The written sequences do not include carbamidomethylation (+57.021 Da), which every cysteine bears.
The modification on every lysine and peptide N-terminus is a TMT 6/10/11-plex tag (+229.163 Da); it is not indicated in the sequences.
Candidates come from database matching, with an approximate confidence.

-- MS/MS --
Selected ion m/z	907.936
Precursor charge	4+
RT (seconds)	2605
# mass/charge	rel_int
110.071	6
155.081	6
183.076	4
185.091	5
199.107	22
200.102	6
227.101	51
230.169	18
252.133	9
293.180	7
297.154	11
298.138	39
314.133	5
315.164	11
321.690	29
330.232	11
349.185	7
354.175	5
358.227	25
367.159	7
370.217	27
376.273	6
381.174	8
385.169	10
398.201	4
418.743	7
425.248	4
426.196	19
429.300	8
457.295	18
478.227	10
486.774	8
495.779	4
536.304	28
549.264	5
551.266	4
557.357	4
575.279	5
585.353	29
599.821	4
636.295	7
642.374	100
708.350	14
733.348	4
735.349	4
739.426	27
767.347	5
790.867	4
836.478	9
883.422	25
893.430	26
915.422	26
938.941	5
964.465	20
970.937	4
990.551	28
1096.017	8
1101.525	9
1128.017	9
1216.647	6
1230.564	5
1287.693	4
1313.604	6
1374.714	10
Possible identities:
* QVQGPPPGPEASPEAQPAQGVM[Oxidation]EHAGQGDCK | very strong
Theoretical neutral mass: 3627.7452 Da; Matched intensity: 84%; Bond coverage: 19 of 30; Protein match: Biotin--protein ligase (Hlcs, Q920N2); Residues: 36-66; Taxon: Mus musculus; Residues the ladder does not order: P7-G8, P9-E10, P13-Q16, P17-Q19, G20-M22, G26-Q27, G28-D29
Peak assignments: 110.071 = imm. H, 155.081 = internal GP, 185.091 = internal SP, 199.107 = internal PE-CO, 200.102 = internal AQ, 227.101 = internal PE, 230.169 = cleaved tag, 252.133 = internal GPP, 297.154 = internal AQP, 298.138 = internal PEA, 314.133 = internal SPE, 330.232 = a(1), 349.185 = internal GPPP, 354.175 = internal PAQG, 358.227 = b(1), 376.273 = y(1), 381.174 = internal PGPE, 385.169 = internal PEAS, 426.196 = internal PEAQ, 429.300 = a(2), 457.295 = b(2), 478.227 = internal PPGPE, 536.304 = y(2), 549.264 = internal PPGPEA, 551.266 = y(8)++, 557.357 = a(3), 575.279 = internal PPPGPE, 585.353 = b(3), 642.374 = b(4), 708.350 = y(4), 735.349 = y(12)-CH4SO++, 739.426 = b(5), 767.347 = y(12)++, 836.478 = b(6), 883.422 = y(15)-CH4SO++, 893.430 = y(6), 915.422 = y(15)++, 964.465 = y(7), 970.937 = y(16)-NH3++, 990.551 = b(8), 1096.017 = y(19)-CH4SO++, 1101.525 = y(8), 1128.017 = y(19)++, 1216.647 = b(10), 1230.564 = y(9), 1287.693 = b(11), 1313.604 = y(10)-CH4SO, 1374.714 = b(12)

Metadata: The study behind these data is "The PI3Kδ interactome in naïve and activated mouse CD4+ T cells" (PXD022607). The biological material was derived from Mus musculus. Sample details: material: CD4+ T cell blasts; extract: streptavidin affinity purification; mixed: p110δ-AviTag vs control pull-down, unstimulated vs TCR-stimulated. Protein digestion was performed with trypsin. Acquisition details: instrument Q Exactive Plus, fragmentation HCD.